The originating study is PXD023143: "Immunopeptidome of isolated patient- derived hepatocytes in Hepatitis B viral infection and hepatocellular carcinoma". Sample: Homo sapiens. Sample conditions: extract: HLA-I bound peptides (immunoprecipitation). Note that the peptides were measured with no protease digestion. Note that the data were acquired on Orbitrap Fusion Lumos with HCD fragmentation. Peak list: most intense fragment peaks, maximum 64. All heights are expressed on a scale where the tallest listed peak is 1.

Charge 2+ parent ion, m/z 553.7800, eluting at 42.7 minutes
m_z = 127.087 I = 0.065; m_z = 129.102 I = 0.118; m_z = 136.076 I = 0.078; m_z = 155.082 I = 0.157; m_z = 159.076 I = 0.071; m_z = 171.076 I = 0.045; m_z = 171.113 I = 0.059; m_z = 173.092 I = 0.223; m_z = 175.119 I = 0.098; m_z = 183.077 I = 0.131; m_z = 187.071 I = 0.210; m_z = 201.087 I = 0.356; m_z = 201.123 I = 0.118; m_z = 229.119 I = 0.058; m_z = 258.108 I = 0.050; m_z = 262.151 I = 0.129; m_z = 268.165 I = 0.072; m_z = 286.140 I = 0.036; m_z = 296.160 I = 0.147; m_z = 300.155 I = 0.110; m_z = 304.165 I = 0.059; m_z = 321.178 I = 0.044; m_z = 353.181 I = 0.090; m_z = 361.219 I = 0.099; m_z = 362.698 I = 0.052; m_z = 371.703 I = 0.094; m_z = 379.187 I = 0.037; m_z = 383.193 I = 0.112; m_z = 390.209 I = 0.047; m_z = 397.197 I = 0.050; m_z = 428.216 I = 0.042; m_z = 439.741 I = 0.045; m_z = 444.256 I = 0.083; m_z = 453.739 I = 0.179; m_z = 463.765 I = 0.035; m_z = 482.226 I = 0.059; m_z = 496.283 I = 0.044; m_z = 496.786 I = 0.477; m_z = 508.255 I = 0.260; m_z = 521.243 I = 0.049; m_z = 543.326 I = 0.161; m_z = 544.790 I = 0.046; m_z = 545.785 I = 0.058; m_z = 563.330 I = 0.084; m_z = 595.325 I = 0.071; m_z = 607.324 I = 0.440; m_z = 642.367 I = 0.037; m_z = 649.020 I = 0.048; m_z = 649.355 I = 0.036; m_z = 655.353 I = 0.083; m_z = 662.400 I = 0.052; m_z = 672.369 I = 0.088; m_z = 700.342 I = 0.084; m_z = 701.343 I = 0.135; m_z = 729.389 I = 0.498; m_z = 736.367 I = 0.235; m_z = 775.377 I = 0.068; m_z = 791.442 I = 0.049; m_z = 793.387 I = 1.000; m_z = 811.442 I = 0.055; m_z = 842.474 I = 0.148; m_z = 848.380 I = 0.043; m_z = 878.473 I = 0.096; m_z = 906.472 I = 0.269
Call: EALGEVM[+15.9949]VSR - very strong
Matched intensity: 68%
Cleavages seen: 8 of 9
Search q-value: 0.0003
Protein match: ATP-binding cassette sub-family F member 1 (ABCF1, Q8NE71)
Location: 833-842
Protein's organism: Homo sapiens
Residues whose order the peaks leave open: E1-A2
Interpreted peaks: 159.076 is int. GE-CO | 171.113 is int. LG | 173.092 is a2 | 175.119 is y1 | 183.077 is b2-H2O | 187.071 is int. GE | 201.087 is b2 | 201.123 is int. EV-CO | 229.119 is int. EV | 262.151 is y2 | 286.140 is int. GEV | 296.160 is b3-H2O | 300.155 is int. LGE | 304.165 is y5 2+ | 353.181 is b4-H2O | 361.219 is y3 | 397.197 is y7 2+ | 444.256 is y4-CH4SO | 453.739 is y8 2+ | 482.226 is b5-H2O | 508.255 is y4 | 543.326 is y5-CH4SO | 607.324 is y5 | 672.369 is y6-CH4SO | 729.389 is y7-CH4SO | 736.367 is y6 | 775.377 is y7-H2O | 793.387 is y7 | 842.474 is y8-CH4SO | 906.472 is y8